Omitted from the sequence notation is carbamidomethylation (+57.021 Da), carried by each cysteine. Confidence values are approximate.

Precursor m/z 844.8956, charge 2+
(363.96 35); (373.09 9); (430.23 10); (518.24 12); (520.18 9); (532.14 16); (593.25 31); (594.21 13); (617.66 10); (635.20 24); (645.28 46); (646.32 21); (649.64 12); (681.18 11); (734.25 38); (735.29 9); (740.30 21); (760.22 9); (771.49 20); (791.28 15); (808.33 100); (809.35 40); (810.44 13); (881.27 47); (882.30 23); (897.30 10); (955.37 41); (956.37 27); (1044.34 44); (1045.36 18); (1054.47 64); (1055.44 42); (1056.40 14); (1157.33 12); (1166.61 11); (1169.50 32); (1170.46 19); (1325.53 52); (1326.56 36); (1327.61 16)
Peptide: SQKGMLYFVDGVTDE 99%
Mods: none
Elemental formula: C74H113N17O26S
Monoisotopic mass: 1687.7763 Da
Share of listed intensity explained: 81%
Bond coverage: 8 of 14
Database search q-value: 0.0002
Source protein: Presequence protease, mitochondrial (cym1, O42908)
Protein positions: 924-938
Observed mass: 1687.777 Da
Peak labels:
363.96 y3
373.09 a4
520.18 y5
532.14 b5
635.20 y6
645.28 b6
646.32 b6 isotope
734.25 y7
735.29 y7 isotope
771.49 b14++
791.28 b7-NH3
808.33 b7
809.35 b7 isotope
881.27 y8
882.30 y8 isotope
955.37 b8
956.37 b8 isotope
1044.34 y9
1045.36 y9 isotope
1054.47 b9
1055.44 b9 isotope
1157.33 y10
1169.50 b10
1170.46 b10 isotope
1325.53 b12
1326.56 b12 isotope

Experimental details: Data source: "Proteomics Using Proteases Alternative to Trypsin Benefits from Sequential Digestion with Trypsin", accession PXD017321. The sample was sourced from Schizosaccharomyces pombe OY26. Conditions of this sample: strain: oy26; material: whole cell lysate; extract: in-gel digest with GluC. The digestion used Glu-C. Acquisition: CID on LTQ Orbitrap Elite. Fragments were measured at unit resolution, so match them within 0.5 m/z.